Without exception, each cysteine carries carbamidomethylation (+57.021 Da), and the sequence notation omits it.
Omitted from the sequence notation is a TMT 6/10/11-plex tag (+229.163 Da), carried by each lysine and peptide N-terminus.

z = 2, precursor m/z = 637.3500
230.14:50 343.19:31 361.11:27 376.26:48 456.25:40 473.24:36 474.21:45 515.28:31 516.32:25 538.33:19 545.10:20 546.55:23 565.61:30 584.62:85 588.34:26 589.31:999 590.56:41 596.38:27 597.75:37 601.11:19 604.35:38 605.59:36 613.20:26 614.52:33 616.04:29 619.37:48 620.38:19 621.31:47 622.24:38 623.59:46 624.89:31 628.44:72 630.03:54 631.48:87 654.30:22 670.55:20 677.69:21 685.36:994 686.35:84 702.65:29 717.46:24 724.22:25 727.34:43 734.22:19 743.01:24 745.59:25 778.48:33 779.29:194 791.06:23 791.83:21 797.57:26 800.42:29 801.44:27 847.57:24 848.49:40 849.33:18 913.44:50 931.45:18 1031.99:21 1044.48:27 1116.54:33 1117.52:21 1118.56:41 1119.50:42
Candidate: MLDPQVWR (highly likely, 95%)
PTMs: only the fixed ones
Molecular formula: C55[13C]4H93N14[15N]O14S
Calculated mass: 1272.6852 Da
Intensity explained: 52%
Cleavages seen: 3 of 7
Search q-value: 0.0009
From protein: Sodium-dependent neutral amino acid transporter SLC6A17 (SLC6A17, Q9H1V8)
Taxon: Homo sapiens
Measured neutral mass: 1272.685 Da
Peak labels: 588.34: y4; 685.36: y5 +P; 800.42: y6 +D; 474.21: b2 +ML; 589.31: b3 +D; 686.35: b4 +P; 456.25: b2-H2O

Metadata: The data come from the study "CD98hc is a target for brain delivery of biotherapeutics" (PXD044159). Source organism: Homo sapiens. The peptides come from proteins digested with trypsin. Instrument and fragmentation method: Orbitrap Fusion, CID. The fragment scans are low resolution (about ±0.5 m/z).